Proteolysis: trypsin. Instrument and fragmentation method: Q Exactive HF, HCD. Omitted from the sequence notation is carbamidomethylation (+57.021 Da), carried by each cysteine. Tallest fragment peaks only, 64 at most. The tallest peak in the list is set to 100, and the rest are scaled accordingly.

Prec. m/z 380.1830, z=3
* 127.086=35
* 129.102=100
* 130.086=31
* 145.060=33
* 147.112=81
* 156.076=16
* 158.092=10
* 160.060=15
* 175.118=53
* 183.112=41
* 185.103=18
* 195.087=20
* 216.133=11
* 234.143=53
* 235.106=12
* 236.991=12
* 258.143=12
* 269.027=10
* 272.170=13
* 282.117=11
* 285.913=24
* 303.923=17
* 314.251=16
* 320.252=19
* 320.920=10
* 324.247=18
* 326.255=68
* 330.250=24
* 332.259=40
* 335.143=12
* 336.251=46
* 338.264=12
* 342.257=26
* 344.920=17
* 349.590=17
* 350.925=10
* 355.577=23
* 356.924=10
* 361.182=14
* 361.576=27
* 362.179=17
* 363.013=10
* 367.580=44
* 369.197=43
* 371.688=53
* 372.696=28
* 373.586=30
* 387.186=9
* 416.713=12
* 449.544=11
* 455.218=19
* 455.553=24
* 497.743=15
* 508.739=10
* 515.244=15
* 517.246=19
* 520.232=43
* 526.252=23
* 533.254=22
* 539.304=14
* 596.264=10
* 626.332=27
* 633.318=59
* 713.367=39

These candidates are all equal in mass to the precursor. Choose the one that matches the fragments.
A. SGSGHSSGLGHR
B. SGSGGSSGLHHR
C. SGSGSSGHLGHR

A - SGSGHSSGLGHR.

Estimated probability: 0.99
Labelled peaks:
145.06,b2
158.09,y1-NH3
175.12,y1
185.10,y3++
369.20,y3
416.71,y8-H2O++
497.74,y10++
517.25,y11-H2O++
526.25,y11++
539.30,y5
626.33,y6
713.37,y7